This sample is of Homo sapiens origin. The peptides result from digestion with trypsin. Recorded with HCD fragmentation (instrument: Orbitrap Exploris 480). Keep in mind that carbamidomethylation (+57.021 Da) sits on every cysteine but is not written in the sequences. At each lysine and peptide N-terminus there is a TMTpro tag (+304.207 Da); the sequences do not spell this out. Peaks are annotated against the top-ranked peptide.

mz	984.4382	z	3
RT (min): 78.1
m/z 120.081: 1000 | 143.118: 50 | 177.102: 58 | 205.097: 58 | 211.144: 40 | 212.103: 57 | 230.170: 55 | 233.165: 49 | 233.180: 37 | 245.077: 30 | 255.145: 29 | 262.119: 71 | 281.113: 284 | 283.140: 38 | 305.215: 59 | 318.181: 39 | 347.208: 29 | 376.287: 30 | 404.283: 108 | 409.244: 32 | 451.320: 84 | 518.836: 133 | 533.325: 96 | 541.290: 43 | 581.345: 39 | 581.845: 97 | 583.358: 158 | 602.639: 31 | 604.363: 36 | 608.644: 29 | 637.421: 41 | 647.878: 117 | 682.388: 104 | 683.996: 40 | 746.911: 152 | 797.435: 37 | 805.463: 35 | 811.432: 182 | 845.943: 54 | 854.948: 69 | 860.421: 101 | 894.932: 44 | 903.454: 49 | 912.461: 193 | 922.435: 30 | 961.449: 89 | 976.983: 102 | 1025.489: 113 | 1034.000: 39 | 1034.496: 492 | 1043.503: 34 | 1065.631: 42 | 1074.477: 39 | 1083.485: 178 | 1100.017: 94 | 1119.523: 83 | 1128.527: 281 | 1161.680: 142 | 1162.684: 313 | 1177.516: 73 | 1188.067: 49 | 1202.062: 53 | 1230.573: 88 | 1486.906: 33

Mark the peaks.
imm(F) 120.08, int. GF-CO 177.10, int. GF 205.10, int. DE 245.08, int. GFG 262.12, y2 281.11, whole tag 305.22, int. FGL 318.18, a1 376.29, b1 404.28, b4(2+) 518.84, b2 533.33, b5(2+) 583.36, b3 604.36, b6(2+) 647.88, b7-H3PO4(2+) 682.39, b8-H3PO4(2+) 746.91, b9-H3PO4(2+) 811.43, b10-H3PO4(2+) 854.95, b9(2+) 860.42, b10-H2O(2+) 894.93, b11-H3PO4(2+) 912.46, b11(2+) 961.45, b12-H3PO4(2+) 976.98, b13-H3PO4(2+) 1034.50, b13-H2O(2+) 1074.48, b13(2+) 1083.49, b14-H3PO4(2+) 1100.02, b15-H3PO4(2+) 1128.53, b15(2+) 1177.52, b16-H3PO4(2+) 1202.06, b17-H3PO4(2+) 1230.57

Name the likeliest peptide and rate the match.
VEAKEES[Phospho]EESDEDMGFGLFD (prob. 99%)

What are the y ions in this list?
y2.

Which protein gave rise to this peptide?
Putative ribosomal protein uL10-like (RPLP0P6, Q8NHW5), residues 298 to 317 (not unique: other genes encoding it, 1).